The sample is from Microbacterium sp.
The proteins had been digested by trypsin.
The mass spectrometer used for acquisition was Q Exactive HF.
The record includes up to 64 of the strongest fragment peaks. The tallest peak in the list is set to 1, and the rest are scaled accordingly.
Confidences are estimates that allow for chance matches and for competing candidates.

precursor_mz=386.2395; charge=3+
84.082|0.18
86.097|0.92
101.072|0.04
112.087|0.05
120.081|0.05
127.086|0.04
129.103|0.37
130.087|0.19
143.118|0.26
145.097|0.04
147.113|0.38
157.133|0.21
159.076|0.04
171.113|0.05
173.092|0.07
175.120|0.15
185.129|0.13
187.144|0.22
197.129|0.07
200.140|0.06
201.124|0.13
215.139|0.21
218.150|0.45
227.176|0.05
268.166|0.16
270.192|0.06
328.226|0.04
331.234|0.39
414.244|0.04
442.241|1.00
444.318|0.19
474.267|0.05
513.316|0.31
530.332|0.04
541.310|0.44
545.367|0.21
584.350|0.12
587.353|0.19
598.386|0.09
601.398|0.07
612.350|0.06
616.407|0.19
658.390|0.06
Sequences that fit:
- RLDGVATILAK | high
Elemental formula: C51H93N15O15
Monoisotopic mass: 1155.6976 Da
Error: -0.8 ppm
Intensity explained: 89%
Explained peaks:
84.082  Imm-K-NH3
86.097  Imm-L/I
112.087  Imm-R-NH3
127.086  b(2)-NH3(2+)
129.103  y(1)-H2O
130.087  y(1)-NH3
143.118  internal VA-CO
145.097  internal AT-CO
147.113  y(1)
157.133  internal LA-CO
171.113  internal VA
173.092  internal AT
185.129  internal LA
187.144  internal TI-CO
197.129  internal TI-H2O
200.140  y(2)-H2O
201.124  y(2)-NH3
215.139  internal TI
218.150  y(2)
227.176  internal IL
270.192  b(2)
328.226  internal TIL
331.234  y(3)
414.244  a(4)
442.241  b(4)
444.318  y(4)
513.316  a(5)
541.310  b(5)
545.367  y(5)
584.350  a(6)
598.386  y(6)-H2O
612.350  b(6)
616.407  y(6)